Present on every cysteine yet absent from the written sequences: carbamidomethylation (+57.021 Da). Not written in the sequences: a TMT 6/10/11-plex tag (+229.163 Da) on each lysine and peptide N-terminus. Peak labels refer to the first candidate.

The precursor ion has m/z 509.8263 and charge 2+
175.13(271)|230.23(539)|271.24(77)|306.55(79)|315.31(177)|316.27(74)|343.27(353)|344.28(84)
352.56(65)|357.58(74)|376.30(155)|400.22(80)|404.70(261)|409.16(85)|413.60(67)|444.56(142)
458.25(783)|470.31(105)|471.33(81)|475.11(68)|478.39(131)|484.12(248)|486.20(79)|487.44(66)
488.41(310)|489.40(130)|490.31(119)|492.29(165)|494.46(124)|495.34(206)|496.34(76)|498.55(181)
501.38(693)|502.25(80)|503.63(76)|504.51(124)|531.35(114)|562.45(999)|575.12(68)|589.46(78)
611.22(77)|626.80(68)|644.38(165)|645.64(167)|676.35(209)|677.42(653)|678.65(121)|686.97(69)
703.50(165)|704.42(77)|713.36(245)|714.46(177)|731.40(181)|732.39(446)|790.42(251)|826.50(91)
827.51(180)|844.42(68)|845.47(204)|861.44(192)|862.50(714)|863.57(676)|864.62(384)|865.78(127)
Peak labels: 175.13: y1 +R, 488.41: y4 +LSL, 676.35: y6 +TS, 343.27: b1 +L, 444.56: b2 +T, 531.35: b3 +S, 644.38: b4 +L, 731.40: b5 +S, 844.42: b6 +L, 271.24: y2-NH3, 470.31: y4-H2O, 713.36: b5-H2O, 826.50: b6-H2O, 315.31: a1, 489.40: y4 iso1
Putative IDs:
#1 LTSLSLR (prob. 45%)
#2 ITSLSLR (prob. 45%)
#3 ITSISIR (prob. 5%)
These differ only by I and L, which have the same mass.
Neutral mass: 1017.638 Da

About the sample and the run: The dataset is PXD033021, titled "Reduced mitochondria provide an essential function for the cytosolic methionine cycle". Taxon: Paratrimastix pyriformis. The sample: material: cells; tmt channels: differential centrifugation subcellular fractions (LOPIT). The peptides come from proteins digested with trypsin. Mass spectrometer: Orbitrap Fusion. Fragmentation method: CID. Low-resolution MS/MS; allow 0.5 m/z on fragment masses.